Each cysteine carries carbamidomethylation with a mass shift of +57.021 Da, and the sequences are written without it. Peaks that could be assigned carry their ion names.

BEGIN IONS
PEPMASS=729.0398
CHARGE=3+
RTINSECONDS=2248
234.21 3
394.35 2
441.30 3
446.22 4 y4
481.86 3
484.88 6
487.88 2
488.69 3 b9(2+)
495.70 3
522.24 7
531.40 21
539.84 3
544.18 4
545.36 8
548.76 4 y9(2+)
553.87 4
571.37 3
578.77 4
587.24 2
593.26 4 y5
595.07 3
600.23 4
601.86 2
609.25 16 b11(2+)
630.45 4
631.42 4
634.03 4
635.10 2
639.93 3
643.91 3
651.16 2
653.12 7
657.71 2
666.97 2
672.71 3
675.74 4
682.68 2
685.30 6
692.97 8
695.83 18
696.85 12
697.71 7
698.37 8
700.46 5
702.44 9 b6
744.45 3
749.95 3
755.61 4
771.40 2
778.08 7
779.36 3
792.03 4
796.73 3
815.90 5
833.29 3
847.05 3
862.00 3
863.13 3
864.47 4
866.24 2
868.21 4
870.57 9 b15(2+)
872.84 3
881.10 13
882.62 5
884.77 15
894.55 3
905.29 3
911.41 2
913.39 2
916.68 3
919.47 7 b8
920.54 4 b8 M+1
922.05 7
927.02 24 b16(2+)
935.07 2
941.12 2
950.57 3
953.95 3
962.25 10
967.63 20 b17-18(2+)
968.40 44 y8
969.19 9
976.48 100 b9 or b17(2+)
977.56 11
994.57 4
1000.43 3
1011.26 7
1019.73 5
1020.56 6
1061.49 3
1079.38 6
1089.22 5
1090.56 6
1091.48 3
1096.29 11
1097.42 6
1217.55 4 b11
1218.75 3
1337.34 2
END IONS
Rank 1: VVRYLAGCGLQSCQM[Oxidation]LVSK (high)
Modifications: oxidation on M15
Chemical formula: C92H157N27O28S3
Mass error: +5.6 ppm
Intensity explained: 38%
Bonds covered: 8 of 18
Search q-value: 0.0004
From protein: Ryanodine receptor 2 (Ryr2, E9Q401)
Position in protein: 2264-2282

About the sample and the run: The sample derives from Mus musculus. Conditions of this sample: material: heart ventricle lysate. The digestion used trypsin. Fragmentation by CID; spectra measured on LTQ Orbitrap Discovery. Fragment masses are of low resolution, good to about 0.5 m/z.